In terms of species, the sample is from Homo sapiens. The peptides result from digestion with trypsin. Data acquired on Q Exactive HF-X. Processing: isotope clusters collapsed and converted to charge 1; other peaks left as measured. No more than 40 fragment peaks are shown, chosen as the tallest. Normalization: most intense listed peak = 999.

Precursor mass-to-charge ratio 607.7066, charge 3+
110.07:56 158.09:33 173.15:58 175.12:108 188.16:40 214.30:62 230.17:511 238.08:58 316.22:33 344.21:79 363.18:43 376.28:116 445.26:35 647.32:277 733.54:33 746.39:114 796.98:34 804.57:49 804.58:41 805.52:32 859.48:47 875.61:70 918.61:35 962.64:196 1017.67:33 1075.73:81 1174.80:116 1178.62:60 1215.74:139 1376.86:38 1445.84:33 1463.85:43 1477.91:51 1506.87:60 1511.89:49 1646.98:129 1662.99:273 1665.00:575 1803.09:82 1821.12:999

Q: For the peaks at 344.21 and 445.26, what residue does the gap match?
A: A difference of 101.05 is observed; it matches threonine (T), residue mass 101.05.

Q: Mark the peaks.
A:
230.17: whole tag
316.22: a1
344.21: b1
376.28: y1
445.26: b2
647.32: b4
733.54: y2
746.39: b5
804.57: y3
859.48: b6
875.61: y4
962.64: y5
1075.73: y6
1174.80: y7
1376.86: y9
1445.84: b10
1477.91: y10
1821.12: prec

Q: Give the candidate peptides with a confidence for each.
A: [+229.1629]-NTSDVISAAK[+229.1629]K[+229.1629]
Probability correct: 99%